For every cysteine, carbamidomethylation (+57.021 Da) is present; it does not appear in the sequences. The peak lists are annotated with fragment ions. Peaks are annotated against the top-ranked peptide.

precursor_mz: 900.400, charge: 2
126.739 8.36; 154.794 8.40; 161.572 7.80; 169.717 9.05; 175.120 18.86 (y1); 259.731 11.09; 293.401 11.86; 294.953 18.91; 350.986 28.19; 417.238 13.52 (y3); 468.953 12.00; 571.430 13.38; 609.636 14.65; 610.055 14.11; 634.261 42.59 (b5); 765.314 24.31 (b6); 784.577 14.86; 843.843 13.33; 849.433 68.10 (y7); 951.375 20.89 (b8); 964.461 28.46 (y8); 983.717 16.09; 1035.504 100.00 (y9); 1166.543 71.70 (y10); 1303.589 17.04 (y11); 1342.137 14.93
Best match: FFSDHMADTTTELER
Chance of being right: 99%
Also possible: none in contention
PTMs: none
Calculated monoisotopic mass: 1798.7832 Da
Share of listed intensity explained: 65%
Cleavages seen: 7 of 14
Protein match: SNF-related serine/threonine-protein kinase (SNRK, Q9NRH2)

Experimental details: The sample comes from Homo sapiens. For digestion, trypsin was used. Acquired with HCD fragmentation.